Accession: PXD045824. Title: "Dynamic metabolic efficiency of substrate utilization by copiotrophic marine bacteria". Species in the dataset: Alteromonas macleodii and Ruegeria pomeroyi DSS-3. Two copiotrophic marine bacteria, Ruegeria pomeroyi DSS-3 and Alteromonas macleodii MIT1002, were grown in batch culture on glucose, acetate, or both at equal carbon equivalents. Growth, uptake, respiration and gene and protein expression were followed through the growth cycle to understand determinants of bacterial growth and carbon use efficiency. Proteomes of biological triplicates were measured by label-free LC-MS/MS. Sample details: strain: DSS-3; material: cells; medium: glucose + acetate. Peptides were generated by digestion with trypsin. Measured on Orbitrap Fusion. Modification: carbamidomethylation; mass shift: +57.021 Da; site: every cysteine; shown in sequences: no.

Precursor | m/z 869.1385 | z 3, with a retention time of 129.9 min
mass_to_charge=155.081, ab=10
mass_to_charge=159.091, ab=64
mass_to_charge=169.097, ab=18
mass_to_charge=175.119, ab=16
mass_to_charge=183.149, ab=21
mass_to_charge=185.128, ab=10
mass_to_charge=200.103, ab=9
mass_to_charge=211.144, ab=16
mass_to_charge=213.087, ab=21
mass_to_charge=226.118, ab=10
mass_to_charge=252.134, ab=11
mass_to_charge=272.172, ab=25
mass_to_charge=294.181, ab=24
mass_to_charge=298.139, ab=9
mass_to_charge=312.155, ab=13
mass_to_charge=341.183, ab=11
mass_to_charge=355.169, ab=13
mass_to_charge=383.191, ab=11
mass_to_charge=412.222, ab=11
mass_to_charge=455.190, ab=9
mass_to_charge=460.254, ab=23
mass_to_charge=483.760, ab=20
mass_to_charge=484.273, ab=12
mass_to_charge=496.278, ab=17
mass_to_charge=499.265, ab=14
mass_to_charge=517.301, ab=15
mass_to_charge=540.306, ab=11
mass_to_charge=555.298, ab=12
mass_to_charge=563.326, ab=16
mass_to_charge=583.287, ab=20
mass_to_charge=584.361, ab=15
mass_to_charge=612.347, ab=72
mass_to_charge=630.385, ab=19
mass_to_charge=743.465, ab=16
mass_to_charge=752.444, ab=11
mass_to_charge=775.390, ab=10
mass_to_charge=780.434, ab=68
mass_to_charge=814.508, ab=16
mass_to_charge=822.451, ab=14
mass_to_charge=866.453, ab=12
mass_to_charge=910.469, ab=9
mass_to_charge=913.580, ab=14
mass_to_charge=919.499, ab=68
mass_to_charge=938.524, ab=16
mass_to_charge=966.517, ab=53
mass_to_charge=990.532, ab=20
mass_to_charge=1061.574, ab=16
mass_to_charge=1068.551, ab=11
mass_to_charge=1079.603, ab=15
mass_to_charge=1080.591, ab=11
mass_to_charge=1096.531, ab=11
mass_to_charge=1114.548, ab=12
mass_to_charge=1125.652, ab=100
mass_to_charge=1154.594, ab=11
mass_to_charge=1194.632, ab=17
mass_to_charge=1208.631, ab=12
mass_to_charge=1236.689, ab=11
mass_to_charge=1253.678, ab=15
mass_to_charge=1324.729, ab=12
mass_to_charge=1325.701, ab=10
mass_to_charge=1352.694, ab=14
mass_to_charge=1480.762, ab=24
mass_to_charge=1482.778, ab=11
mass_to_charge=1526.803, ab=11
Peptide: ARAEALPAWLDSAQPDVALLQEIK - firm
Formula: C117H189N31O36
Calculated monoisotopic mass: 2604.3912 Da
Precursor error: +1.0 ppm
Share of listed intensity explained: 66%
Backbone bonds with an ion: 14 of 23
Observed mass: 2604.394 Da
Order not shown by the fragments: A1-A5, P7-A8, P15-D16, Q21-K24
Assignments: 517.30 (y4) | 630.39 (y5) | 743.47 (y6) | 814.51 (y7) | 913.58 (y8) | 1125.65 (y10) | 563.33 (y10++) | 1324.73 (y12) | 1526.80 (y14) | 499.27 (b5) | 612.35 (b6) | 780.43 (b8) | 966.52 (b9) | 483.76 (b9++) | 1079.60 (b10) | 540.31 (b10++) | 1194.63 (b11) | 1352.69 (b13) | 1480.76 (b14) | 1236.69 (y11-NH3) | 1080.59 (y20-H2O++) | 1061.57 (b10-H2O) | 752.44 (a8) | 938.52 (a9) | 169.10 (internal PA) | 183.15 (internal LP-CO) | 185.13 (internal AL) | 200.10 (internal AQ) | 211.14 (internal LP) | 213.09 (internal PD) | 226.12 (internal QP) | 312.16 (internal PDV) | 383.19 (internal PDVA) | 496.28 (internal PDVAL) | 583.29 (internal PAWLD) | 159.09 (imm(W))